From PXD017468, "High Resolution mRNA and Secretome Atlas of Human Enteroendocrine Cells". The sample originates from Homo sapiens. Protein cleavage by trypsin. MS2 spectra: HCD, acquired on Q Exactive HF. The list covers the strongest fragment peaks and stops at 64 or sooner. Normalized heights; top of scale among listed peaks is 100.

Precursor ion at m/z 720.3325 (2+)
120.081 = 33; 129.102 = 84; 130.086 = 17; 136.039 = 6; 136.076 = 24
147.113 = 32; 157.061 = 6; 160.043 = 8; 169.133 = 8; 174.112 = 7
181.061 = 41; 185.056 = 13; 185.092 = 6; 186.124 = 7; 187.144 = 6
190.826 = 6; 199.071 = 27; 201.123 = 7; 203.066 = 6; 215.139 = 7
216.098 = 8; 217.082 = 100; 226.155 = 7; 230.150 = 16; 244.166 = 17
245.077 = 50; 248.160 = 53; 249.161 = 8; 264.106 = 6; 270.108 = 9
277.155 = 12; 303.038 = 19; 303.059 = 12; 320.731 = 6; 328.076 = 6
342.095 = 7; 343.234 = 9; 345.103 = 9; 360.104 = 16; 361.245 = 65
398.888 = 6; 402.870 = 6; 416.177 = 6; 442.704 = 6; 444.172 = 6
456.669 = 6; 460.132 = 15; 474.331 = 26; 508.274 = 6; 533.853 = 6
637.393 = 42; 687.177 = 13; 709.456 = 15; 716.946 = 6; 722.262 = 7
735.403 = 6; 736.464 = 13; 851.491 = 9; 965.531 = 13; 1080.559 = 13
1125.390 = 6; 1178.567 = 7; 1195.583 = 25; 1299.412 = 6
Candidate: DEDDNDVYILTK - 99%
Modifications: none
Error: +2.8 ppm
Share of listed intensity explained: 66%
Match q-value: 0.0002
Source protein: Importin-5 (IPO5, O00410)
Protein positions: 830-841
Taxon: Homo sapiens
Neutral mass: 1438.650 Da
Cleavage: one end was not made by the enzyme
Fragment matches: y1-18 at 129.102, y1-17 at 130.086, imm. Y at 136.076, y1 at 147.113, internal LT-28 at 187.144, internal LT at 215.139, a2 at 217.082, y2-18 at 230.150, b2 at 245.077, y2 at 248.160, internal YI-28 at 249.161, internal YI at 277.155, b3-18 at 342.095, y3-18 at 343.234, internal DDN at 345.103, b3 at 360.104, y3 at 361.245, internal DNDV at 444.172, internal DDND at 460.132, y4 at 474.331, y5 at 637.393, b6-17 at 687.177, y6 at 736.464, y7 at 851.491, y8 at 965.531, y9 at 1080.559, y10-17 at 1178.567, y10 at 1195.583